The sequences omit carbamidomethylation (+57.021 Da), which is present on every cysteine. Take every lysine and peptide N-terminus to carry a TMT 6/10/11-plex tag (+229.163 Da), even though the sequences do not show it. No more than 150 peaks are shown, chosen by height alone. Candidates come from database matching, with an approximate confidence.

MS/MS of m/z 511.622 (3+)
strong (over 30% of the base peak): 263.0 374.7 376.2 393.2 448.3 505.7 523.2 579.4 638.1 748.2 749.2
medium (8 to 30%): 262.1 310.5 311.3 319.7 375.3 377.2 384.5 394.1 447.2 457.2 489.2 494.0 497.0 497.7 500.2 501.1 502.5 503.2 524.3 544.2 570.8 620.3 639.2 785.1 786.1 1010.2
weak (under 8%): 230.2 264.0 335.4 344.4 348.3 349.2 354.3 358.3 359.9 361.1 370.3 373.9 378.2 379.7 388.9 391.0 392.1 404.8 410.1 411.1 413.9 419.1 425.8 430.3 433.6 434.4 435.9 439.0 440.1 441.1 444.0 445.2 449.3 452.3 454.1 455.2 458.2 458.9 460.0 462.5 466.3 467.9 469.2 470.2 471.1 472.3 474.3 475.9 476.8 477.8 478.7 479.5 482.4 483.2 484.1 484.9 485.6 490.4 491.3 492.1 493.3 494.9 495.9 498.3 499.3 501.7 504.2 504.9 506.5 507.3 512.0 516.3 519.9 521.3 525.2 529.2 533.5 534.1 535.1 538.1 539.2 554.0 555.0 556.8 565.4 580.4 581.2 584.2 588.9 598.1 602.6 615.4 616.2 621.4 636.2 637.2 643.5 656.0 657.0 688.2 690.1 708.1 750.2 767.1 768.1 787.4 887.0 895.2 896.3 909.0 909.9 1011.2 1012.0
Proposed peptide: NIYQFDFK
Confidence in the match: secure
Other possibilities: none
Molecular formula: C68[13C]8H111N13[15N]2O18
Calculated mass: 1531.8441 Da
Intensity explained: 49%
Backbone bonds with an ion: 5 of 7
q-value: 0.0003
Protein match: Inositol polyphosphate-5-phosphatase A (Inpp5a, Q7TNC9)
Residues: 116-123
Protein's organism: Mus musculus
Precursor neutral mass: 1531.844 Da
Annotation: 448.3 b5^2; 376.2 y1; 579.4 b7^2; 523.2 y2; 748.2 b4; 374.7 b4^2; 393.2 y4^2; 638.1 y3; 749.2 b4 M+1; 620.3 b3; 524.3 y2 M+1; 377.2 y1 M+1; 457.2 b2 or y5^2; 262.1 y2^2; 319.7 y3^2; 1010.2 b6; 1011.2 b6 M+1; 621.4 b3 M+1

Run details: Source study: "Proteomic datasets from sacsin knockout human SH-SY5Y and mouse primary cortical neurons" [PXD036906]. The sample was prepared from Mus musculus. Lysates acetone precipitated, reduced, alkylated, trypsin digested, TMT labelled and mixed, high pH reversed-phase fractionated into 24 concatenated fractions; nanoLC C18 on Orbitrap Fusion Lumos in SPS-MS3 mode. enzyme=trypsin. Which fragmentation method? CID. Low-resolution MS/MS; allow 0.5 m/z on fragment masses.